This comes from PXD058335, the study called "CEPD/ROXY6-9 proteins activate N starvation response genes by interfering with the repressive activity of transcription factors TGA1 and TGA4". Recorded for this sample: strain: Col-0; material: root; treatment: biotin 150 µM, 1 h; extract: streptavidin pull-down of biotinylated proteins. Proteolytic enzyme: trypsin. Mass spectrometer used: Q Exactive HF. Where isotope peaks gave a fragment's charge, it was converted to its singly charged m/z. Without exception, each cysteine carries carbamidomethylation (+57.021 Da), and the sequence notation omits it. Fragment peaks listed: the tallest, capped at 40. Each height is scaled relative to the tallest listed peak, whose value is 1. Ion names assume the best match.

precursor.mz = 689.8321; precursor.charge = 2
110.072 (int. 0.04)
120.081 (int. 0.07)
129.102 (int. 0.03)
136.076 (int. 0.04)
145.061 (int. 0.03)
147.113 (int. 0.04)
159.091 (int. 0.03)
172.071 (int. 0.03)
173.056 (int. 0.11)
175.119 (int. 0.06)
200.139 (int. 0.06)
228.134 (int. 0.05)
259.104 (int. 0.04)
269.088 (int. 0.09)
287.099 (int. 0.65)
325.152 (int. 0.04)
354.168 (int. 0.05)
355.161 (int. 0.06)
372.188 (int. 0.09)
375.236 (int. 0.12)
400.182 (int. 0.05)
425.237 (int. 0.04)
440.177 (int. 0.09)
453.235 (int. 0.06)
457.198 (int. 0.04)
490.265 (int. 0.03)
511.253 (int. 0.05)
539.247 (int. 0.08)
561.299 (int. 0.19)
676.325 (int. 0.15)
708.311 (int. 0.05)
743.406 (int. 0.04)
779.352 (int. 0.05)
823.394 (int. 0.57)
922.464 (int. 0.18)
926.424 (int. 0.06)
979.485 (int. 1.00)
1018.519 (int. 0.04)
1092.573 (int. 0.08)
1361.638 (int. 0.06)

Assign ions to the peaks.
120.081 immonium F, 145.061 a2, 172.071 internal-GN, 173.056 b2, 175.119 y1, 200.139 internal-NI-CO, 228.134 internal-NI, 259.104 a3, 269.088 b3-H2O, 287.099 b3, 372.188 a4, 375.236 y3, 400.182 b4, 440.177 b5-NH3, 490.265 y4, 539.247 b6-NH3, 561.299 y5, 676.325 y6, 823.394 y7, 922.464 y8, 979.485 y9, 1092.573 y10

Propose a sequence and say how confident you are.
DGNIGVFDADSLR (confidence 99%)

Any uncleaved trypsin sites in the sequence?
No missed sites.

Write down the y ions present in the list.
y1, y3, y4, y5, y6, y7, y8, y9 and y10.

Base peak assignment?
The identity of the m/z 979.485 peak is y9: the last 9 residues (GVFDADSLR), charge 1+.

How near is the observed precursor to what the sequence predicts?
Theory gives m/z 689.8335; the error is then -2.0 ppm.